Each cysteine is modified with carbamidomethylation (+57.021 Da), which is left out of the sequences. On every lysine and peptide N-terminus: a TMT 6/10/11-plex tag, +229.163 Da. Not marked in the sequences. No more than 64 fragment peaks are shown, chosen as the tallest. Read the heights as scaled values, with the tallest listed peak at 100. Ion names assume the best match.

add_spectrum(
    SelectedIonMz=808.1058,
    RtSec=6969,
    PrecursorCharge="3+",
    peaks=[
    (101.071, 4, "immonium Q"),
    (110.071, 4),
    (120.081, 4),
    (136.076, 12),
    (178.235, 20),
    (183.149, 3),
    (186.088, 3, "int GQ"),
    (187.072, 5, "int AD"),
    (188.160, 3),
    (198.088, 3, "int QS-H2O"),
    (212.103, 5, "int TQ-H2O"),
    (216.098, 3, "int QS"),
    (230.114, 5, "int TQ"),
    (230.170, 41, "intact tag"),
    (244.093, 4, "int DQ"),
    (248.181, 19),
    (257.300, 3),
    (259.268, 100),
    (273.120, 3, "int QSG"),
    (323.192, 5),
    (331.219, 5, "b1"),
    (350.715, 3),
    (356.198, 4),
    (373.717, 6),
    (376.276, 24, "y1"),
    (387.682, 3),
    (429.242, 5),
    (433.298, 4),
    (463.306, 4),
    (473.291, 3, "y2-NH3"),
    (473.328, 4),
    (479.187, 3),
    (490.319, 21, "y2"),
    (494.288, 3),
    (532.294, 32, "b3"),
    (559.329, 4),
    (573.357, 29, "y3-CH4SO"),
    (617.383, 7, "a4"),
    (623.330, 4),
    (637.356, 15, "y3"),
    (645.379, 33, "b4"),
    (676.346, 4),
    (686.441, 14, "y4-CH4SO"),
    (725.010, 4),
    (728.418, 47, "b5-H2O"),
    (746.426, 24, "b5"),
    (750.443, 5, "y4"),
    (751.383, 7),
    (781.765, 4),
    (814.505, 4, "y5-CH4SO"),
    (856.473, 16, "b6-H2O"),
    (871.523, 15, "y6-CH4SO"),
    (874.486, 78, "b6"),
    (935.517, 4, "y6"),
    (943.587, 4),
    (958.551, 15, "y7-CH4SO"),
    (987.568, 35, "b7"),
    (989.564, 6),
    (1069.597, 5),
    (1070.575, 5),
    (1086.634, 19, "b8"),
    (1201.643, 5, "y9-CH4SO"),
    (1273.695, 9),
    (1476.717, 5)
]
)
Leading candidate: TSNITQLVADQSGQIM(ox)NK (prob. 99%)
Modifications: oxidation on M16
Elemental formula: C96[13C]8H178N26[15N]2O35S
Cleavages seen: 12 of 17
Protein: Uncharacterized protein YtxH (ytxH, P40780)
Location: 74-91
Observed mass: 2421.296 Da

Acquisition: The biological material was derived from Bacillus subtilis PY79. Conditions of this sample: strain: PY79; material: mature spores; extract: high pH reversed-phase peptide fraction; fraction: 5. The peptides come from proteins digested with trypsin. Note that the instrument was Orbitrap Fusion.